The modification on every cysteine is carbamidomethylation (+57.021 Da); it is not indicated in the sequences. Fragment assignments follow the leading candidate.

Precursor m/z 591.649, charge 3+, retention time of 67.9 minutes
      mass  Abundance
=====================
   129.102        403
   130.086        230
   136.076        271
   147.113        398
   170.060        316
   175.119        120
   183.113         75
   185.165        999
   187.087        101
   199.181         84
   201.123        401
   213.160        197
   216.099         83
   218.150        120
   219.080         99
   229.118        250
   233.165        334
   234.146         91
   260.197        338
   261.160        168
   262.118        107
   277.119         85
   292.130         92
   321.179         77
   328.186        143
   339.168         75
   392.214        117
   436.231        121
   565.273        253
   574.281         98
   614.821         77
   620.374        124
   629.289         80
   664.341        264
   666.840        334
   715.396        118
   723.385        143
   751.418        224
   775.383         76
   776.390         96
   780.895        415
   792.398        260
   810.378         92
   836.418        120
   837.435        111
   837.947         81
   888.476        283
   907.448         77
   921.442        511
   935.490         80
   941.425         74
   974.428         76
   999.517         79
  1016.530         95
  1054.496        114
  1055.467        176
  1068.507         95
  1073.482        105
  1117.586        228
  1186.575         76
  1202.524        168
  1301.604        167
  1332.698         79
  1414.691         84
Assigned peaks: 129.102 is y1-H2O, 130.086 is y1-NH3, 147.113 is y1, 183.113 is int(LS-H2O), 185.165 is a2, 201.123 is int(LS), 213.160 is b2, 216.099 is int(SQ), 229.118 is int(ID), 260.197 is y2, 262.118 is int(NF), 328.186 is b3, 436.231 is y7-NH3 2+, 620.374 is y5, 666.840 is y11 2+, 723.385 is y12 2+, 751.418 is y6, 780.895 is y13 2+, 837.435 is y14 2+, 888.476 is y7, 999.517 is y8-NH3, 1016.530 is y8, 1117.586 is y9, 1414.691 is b12
Proposed peptides:
- VIDLSQTQHMNFVLK, 99%
PTMs: none
Elemental formula: C79H129N21O23S
Intensity explained: 51%
Bonds covered: 12 of 14
Protein: TonB-dependent receptor (PBR_1563, D8DTX7)
Protein's organism: Segatella baroniae
Neutral mass: 1771.925 Da

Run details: The specimen is from Segatella baroniae B14. Recorded for this sample: strain: B14; material: cells; medium: M2-B. Peptides were produced with trypsin as the protease. Instrument: Q Exactive HF (fragmentation by HCD).